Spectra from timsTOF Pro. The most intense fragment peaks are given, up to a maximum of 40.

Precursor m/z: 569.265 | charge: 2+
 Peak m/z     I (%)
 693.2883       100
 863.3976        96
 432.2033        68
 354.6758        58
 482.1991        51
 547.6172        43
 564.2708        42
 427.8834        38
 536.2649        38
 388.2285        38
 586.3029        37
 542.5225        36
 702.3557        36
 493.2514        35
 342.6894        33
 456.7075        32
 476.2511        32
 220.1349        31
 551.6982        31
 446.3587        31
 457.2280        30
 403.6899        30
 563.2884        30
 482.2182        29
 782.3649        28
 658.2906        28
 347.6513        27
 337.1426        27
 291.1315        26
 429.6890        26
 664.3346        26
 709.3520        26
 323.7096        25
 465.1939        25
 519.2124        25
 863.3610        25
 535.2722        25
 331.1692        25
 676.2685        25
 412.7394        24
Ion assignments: 482.20 (b4); 693.29 (b7 +PGG); 403.69 (b8 2+ +L); 863.40 (b9 +G); 432.20 (b9 2+); 676.27 (b7-NH3)
Peptide: NHTEPGGLGANA
Confidence: tentative
Other possibilities: none found